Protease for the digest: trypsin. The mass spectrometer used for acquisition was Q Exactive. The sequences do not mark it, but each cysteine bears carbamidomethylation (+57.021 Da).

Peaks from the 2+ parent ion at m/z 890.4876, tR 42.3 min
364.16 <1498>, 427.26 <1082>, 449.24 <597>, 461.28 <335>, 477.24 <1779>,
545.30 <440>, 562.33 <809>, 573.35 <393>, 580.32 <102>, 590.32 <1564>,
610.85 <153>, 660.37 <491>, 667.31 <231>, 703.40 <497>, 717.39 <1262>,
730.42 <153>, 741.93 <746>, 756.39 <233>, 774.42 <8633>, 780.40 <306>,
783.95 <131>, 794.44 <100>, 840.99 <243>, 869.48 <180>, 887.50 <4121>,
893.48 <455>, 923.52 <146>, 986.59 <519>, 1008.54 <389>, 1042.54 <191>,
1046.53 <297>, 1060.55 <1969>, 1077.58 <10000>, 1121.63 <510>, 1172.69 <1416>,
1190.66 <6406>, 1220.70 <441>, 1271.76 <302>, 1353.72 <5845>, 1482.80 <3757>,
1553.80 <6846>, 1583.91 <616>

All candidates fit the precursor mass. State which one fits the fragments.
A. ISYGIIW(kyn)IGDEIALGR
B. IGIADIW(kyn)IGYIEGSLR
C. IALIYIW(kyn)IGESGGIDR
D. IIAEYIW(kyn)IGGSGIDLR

It's D: IIAEYIW(kyn)IGGSGIDLR. A count of matched b and y ions gives 0 for A, 0 for B, 0 for C and 11 for D.

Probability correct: 90%
Peak assignments: IAEY internal (477.24); YIW(kyn)I internal (580.32); b5 (590.32); y6 (660.37); b6 (703.40); y7 (717.39); y8 (774.42); y9-H2O (869.48); y9 (887.50); b7 (893.48); y10-NH3 (1060.55); y10 (1077.58); y11 (1190.66); y12 (1353.72); y14 (1553.80)